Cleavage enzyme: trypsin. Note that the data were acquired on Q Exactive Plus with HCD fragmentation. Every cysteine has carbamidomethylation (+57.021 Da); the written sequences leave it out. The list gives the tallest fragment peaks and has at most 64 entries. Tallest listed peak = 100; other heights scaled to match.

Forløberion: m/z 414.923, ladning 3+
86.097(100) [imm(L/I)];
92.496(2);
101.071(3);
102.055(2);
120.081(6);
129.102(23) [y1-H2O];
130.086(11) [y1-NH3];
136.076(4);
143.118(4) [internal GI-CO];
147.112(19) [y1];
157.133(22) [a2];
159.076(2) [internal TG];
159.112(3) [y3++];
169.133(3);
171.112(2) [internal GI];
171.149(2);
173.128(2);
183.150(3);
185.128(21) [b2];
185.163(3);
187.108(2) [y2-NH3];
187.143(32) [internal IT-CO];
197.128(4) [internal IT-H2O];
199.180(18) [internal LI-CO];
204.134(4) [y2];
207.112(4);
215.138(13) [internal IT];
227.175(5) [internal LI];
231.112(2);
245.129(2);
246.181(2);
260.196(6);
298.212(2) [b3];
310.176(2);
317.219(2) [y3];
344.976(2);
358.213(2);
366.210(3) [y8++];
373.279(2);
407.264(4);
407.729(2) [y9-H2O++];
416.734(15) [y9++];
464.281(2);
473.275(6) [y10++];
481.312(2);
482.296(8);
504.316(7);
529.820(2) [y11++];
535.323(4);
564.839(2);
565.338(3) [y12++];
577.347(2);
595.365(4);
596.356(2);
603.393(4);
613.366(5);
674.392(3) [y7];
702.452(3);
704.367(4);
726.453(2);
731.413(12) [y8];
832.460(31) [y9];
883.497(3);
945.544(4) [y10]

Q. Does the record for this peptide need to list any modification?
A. The answer is no.

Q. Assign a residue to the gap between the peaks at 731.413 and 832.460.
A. Delta = 101.047; match: threonine (T) (residue mass 101.048).

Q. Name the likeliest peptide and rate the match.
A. {"IALITGGSRGIGK": "high"}

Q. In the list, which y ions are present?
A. y1, y2, y3, y7, y8, y9, y10, y11 and y12.